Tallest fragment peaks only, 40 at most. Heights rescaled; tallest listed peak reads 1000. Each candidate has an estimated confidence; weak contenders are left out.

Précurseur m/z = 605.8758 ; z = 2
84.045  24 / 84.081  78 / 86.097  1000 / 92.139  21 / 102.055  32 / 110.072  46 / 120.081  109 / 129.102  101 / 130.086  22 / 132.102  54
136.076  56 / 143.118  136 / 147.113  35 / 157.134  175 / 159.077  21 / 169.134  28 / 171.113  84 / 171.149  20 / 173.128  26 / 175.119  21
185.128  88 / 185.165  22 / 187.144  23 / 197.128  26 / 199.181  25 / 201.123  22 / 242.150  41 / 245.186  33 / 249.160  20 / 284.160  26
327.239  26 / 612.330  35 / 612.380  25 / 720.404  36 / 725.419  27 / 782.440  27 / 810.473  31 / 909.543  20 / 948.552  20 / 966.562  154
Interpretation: ALGIKEPTVGIL (99%)
Mods: none | Calculated monoisotopic mass: 1209.7333 Da | Explained intensity: 72% | Bond coverage: 6 of 11 | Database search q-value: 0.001 | Protein's organism: Coprothermobacter proteolyticus | Termini: one end was not made by the enzyme
Ions assigned: imm(L/I) = 86.10 | a2 = 157.13 | b10 = 966.56 | internal LG-CO = 143.12 | b2 = 185.13 | internal LG = 171.11 | imm(K-NH3) = 84.08 | y1 = 132.10 | b3 = 242.15 | y2 = 245.19 | imm(E) = 102.06 | b8 = 810.47 | internal TV-CO = 173.13 | imm(E-H2O) = 84.05 | internal TV = 201.12 | b9 = 909.54 | b10-H2O = 948.55

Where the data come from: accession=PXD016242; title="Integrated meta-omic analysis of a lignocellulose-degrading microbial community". A cellulose-degrading, methane-producing microbial consortium (SEM1b) enriched from a biogas reactor was grown on spruce cellulose and sampled over its life cycle at eight time points in triplicate flasks. Metaproteomics, with metatranscriptomics and metabolomics, was used to estimate absolute protein and RNA levels and protein-to-RNA ratios per population over time. Peptides were generated by digestion with trypsin. Recorded with HCD fragmentation (instrument: Q Exactive).